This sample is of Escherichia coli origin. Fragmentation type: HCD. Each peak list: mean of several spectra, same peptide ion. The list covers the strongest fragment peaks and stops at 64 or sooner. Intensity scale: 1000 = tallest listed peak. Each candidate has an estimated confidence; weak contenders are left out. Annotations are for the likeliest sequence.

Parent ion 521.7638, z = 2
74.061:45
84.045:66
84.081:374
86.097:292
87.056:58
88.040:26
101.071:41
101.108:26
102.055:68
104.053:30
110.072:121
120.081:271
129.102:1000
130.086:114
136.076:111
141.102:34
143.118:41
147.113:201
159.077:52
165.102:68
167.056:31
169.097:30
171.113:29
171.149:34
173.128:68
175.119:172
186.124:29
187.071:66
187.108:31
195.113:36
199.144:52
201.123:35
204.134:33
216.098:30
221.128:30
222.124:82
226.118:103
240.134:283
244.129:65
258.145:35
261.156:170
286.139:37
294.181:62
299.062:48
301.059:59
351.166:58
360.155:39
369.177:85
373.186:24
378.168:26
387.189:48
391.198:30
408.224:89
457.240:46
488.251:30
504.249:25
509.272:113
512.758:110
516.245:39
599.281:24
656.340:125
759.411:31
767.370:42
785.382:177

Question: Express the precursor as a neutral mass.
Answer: First m/z − 1.00728, then × 2: 1041.513 Da.

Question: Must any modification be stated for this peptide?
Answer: No, none.

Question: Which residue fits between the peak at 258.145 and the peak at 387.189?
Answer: Here the gap is 129.044, a match for glutamate (E) with its residue mass of 129.043.

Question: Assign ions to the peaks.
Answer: 147.113 = y1, 261.156 = y2, 408.224 = y3, 509.272 = y4, 656.340 = y5, 785.382 = y6, 457.240 = y7(2+), 258.145 = b2, 387.189 = b3, 129.102 = y1-H2O, 130.086 = y1-NH3, 244.129 = y2-NH3, 391.198 = y3-NH3, 767.370 = y6-H2O, 240.134 = b2-H2O, 369.177 = b3-H2O, 516.245 = b4-H2O, 102.055 = a1, 512.758 = p-H2O(2+), 360.155 = EFT-H2O internal, 378.168 = EFT internal, 74.061 = immonium T, 84.045 = immonium E-H2O, 84.081 = immonium K-NH3, 87.056 = immonium N, 101.108 = immonium K, 120.081 = immonium F

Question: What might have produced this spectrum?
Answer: EKEFTFNK (almost certain, 99%)

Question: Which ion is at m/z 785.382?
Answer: The peak at m/z 785.382 is assigned to y6, which represents the last 6 residues (EFTFNK), charge 1+.

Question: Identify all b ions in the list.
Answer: b2 and b3.

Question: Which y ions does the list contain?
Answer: y1, y2, y3, y4, y5, y6 and y7.

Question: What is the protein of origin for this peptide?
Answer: D-alanyl-D-alanine carboxypeptidase DacC (dacC, P08506), residues 207 to 214.